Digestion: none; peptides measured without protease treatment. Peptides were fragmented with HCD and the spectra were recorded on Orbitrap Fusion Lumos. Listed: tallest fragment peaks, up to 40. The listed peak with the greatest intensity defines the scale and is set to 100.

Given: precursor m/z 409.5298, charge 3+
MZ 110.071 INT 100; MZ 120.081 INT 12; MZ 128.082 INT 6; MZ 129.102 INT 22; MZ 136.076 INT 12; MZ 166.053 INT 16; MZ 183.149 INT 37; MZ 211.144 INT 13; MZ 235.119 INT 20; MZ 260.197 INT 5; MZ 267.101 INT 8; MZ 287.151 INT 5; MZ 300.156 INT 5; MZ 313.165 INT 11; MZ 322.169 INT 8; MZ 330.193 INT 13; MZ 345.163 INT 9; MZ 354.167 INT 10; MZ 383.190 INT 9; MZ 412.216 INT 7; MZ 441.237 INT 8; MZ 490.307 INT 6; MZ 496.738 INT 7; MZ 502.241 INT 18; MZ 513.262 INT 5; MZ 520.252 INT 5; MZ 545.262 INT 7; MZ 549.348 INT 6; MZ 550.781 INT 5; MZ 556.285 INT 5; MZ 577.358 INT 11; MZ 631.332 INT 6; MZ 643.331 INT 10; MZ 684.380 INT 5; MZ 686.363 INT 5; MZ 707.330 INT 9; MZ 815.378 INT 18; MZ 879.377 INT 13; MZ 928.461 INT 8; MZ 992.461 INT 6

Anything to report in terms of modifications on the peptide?
Yes, list oxidation on M10.

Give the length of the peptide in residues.
Its length is 10 residues.

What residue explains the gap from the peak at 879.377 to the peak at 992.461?
Taking the difference yields 113.084, in agreement with leucine or isoleucine (L/I), residue mass 113.084.

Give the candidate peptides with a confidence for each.
* HPLGDFRHTM[+15.9949] (0.99)

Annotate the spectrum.
imm(H): 110.071
imm(F): 120.081
y1: 166.053
int. PL-CO: 183.149
int. PL: 211.144
b2: 235.119
y2: 267.101
y5-CH4SO²⁺: 322.169
b3-H2O: 330.193
y5-H2O²⁺: 345.163
y5²⁺: 354.167
int. PLGD: 383.190
b7²⁺: 412.216
int. FRH: 441.237
y8²⁺: 496.738
b5-H2O: 502.241
y9-CH4SO²⁺: 513.262
b5: 520.252
y9²⁺: 545.262
y5-CH4SO: 643.331
int. PLGDFR: 686.363
y5: 707.330
y7-CH4SO: 815.378
y7: 879.377
y8-CH4SO: 928.461
y8: 992.461